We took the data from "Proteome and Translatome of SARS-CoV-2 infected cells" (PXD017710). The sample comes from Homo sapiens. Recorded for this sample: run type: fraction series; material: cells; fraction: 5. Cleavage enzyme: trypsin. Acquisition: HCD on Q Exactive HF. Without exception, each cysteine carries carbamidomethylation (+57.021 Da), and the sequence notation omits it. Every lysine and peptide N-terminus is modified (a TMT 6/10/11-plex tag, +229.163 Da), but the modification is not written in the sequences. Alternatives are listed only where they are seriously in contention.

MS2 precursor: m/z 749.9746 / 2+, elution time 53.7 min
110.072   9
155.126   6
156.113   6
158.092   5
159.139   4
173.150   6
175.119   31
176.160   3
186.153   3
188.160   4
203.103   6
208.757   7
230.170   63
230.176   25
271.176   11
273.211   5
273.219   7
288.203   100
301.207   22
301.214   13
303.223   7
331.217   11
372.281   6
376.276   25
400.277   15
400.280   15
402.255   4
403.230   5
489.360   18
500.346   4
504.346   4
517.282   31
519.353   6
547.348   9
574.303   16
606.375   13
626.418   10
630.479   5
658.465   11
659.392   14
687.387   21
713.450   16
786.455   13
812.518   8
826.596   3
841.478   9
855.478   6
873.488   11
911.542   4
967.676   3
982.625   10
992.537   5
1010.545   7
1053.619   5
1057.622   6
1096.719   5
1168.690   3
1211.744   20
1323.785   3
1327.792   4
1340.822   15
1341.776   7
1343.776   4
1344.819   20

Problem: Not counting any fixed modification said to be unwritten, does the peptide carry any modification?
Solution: No, none.

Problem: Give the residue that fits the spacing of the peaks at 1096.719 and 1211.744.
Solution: Observed 115.025, residue mass 115.027, matched to aspartate (D).

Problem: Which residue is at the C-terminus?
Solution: Arginine, written R.

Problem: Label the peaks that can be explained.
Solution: y1-NH3 158.092, y1 175.119, intact tag 230.170, y2-NH3 271.176, a1 273.211, y2 288.203, b1 301.207, y3 403.230, b7^2+ 606.375, b2 658.465, y7 841.478, b5 967.676, b6 1096.719, b7 1211.744

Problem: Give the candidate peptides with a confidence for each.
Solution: AKPVLEDLR
P(correct): 99%
Also possible: none in contention
Likely also present: TADGIVSHLK, 2+, precursor 749.95. Ions: y1 376.276, b2 402.255, y2 489.360, b3 517.282, b4 574.303, y3 626.418, b5 687.387, y4 713.450, b6 786.455, y5 812.518, b7 873.488, y7 982.625, b8 1010.545, y9 1168.690